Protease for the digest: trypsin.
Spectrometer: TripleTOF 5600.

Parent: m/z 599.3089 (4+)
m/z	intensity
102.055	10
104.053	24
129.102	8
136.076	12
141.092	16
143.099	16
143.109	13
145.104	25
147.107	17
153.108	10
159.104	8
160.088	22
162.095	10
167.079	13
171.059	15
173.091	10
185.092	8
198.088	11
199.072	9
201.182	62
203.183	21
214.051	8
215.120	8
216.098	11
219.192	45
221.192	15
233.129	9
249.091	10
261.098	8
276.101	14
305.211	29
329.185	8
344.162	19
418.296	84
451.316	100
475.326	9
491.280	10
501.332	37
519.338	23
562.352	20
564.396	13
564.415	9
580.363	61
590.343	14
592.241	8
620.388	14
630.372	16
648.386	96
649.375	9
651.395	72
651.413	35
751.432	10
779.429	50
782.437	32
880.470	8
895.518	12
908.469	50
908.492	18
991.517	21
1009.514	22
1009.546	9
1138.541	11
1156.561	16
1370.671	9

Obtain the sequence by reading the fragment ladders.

The precursor at m/z 599.3089 with charge 4+ has a neutral mass of 2393.206 Da.

With water plus a proton (19.018) as the starting point, the y ladder from the C-terminus reads:
y1 451.316: +432.298 = K(+304.21)
y2 580.363: +129.047 = E
y3 651.395: +71.032 = A
y4 782.437: +131.042 = M
y5 895.518: +113.081 = L/I
How far from the last y ion to MH+? 1498.70 = a stretch that the mass alone does not identify

Series: b; read from: N-terminus; start: a proton (1.007):
b1 418.296: +417.289 = L/I with the terminal +304.21
b2 519.338: +101.042 = T
b3 648.386: +129.048 = E
b4 779.429: +131.043 = M
b5 908.469: +129.040 = E
b6 1009.514: +101.045 = T
b7 1156.561: +147.047 = M(+15.99)

b 1156.561 plus y 895.518 differs from the neutral mass plus two protons by 343.14 = a stretch that the mass alone does not identify

Result: (itraq8)-LTEMETM(ox)[gap 343.14]LMAEK(itraq8), incomplete where a mass is shown. L is written for L/I.

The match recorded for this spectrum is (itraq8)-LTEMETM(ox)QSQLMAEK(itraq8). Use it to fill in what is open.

343.14 Da is QSQ, whose residues add up to 343.149.
Its calculated mass is 2393.210 Da, and the precursor gives 2393.206.

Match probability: 0.99
Identified fragments:
102.055: E immonium
104.053: M immonium
198.088: int QS-H2O
216.098: int QS
249.091: int TM(ox)
276.101: int M(ox)Q
305.211: intact tag
418.296: b1
451.316: y1
501.332: b2-H2O
519.338: b2
562.352: y2-H2O
580.363: y2
620.388: a3
630.372: b3-H2O
648.386: b3
651.395: y3
751.432: a4
779.429: b4
782.437: y4
880.470: a5
895.518: y5
908.469: b5
991.517: b6-H2O
1009.514: b6
1138.541: b7-H2O
1156.561: b7